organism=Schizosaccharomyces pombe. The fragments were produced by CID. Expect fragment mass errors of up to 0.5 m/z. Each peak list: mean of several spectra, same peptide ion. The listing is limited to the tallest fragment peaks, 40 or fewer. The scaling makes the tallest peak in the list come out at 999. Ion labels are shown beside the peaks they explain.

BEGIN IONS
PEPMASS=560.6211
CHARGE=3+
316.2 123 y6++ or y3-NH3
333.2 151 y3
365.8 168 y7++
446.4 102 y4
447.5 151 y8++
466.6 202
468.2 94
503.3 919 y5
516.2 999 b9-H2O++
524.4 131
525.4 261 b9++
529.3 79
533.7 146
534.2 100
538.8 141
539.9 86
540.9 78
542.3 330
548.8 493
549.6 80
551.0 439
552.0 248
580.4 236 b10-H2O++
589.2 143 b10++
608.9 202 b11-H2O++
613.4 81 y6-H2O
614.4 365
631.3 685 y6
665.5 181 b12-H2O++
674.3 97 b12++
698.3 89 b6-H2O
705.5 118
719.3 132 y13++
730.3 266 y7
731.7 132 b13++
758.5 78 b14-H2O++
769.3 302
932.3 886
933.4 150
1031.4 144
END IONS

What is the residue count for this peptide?
15 residues long.

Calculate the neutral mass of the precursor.
1678.841 Da, which is the difference m/z − 1.00728 multiplied by 3.

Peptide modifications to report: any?
Modifications to report: none.

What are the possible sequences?
ELSKEEAYVQGLDAK [high]

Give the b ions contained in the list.
b9, b10, b12 and b13.

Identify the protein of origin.
Probable ATP-citrate synthase subunit 2 (SPAC22A12.16, O13907), residues 305 to 319.

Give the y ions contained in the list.
y3, y4, y5, y6, y7, y8 and y13.